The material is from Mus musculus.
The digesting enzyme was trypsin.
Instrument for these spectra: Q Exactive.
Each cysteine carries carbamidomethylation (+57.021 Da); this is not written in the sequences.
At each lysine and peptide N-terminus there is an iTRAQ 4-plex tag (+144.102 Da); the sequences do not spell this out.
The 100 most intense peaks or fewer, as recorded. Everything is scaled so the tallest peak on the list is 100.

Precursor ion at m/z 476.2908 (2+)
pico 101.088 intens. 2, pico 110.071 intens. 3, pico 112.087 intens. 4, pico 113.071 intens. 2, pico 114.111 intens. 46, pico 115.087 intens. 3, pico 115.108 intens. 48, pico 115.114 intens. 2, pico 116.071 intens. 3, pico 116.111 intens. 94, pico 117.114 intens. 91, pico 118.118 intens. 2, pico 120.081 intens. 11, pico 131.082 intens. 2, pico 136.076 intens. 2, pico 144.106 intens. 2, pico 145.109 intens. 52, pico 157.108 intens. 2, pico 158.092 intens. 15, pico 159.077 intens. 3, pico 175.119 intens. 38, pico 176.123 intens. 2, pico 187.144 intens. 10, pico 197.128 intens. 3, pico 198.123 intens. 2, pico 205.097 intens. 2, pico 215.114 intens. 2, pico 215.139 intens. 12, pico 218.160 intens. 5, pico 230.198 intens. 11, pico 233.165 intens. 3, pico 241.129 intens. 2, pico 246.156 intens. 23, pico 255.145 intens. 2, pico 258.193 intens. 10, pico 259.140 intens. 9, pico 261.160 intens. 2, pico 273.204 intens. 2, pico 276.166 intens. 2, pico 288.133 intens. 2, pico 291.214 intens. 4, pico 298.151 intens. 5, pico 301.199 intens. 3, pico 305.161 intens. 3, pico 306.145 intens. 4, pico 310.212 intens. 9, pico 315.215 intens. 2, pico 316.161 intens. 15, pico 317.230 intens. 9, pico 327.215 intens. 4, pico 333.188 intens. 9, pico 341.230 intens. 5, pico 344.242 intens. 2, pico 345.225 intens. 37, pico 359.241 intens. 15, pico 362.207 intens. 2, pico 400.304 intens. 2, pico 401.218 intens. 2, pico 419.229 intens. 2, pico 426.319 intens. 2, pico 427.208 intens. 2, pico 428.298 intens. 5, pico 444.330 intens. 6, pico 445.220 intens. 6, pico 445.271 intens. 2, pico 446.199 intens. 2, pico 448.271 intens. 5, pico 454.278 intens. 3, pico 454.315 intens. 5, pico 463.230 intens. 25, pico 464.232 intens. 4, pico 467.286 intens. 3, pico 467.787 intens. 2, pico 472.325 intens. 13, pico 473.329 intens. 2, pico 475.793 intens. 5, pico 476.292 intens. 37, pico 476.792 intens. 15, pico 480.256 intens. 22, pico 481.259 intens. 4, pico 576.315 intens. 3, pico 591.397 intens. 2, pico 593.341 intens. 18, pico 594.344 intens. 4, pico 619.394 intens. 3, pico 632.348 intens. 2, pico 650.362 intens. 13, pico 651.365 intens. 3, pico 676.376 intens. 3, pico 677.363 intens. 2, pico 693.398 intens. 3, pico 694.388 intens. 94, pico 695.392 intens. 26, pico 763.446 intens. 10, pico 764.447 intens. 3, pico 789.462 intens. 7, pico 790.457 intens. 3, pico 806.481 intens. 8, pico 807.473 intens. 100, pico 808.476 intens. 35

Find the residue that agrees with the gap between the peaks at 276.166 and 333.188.
The residue mass of glycine (G) is 57.021, which matches the gap of 57.022.

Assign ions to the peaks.
y6 694.388
reporter 116.111
reporter 117.114
cleaved tag 145.109
reporter 115.108
reporter 114.111
y1 175.119
parent++ 476.292
y6 13C 695.392
y4-NH3 463.230
y4 480.256
y5 593.341
y1-NH3 158.092
b2 359.241
y3-NH3 316.161
parent++ 13C 476.792
b3 472.325
int. TI 215.139
imm F 120.081
a1 230.198
b1 258.193
int. TI-CO 187.144
y2-NH3 259.140
y3 333.188
a3 444.330
b2-H2O 341.230
b3-H2O 454.315
int. FGT 306.145
y5 13C 594.344
imm R-NH3 112.087
y4-NH3 13C 464.232
y4 13C 481.259
parent-H2O++ 467.286
b4 619.394
y6-H2O 676.376
int. GT 159.077
y5-NH3 576.315
int. TI-H2O 197.128
int. IF-CO 233.165
y6-NH3 677.363
int. FGT-H2O 288.133
int. FG 205.097
int. TIFG 419.229
y2 276.166
reporter 115.114
b3 13C 473.329
y1 13C 176.123
int. TIF 362.207
int. IF 261.160
reporter 13C 118.118
parent-H2O++ 13C 467.787
y1-H2O 157.108
int. GT-CO 131.082
a4 591.397

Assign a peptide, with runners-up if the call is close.
ITIFGTR
Confidence: almost certain, 99%

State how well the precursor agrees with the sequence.
The error is -0.1 ppm relative to the theoretical m/z of 476.2908.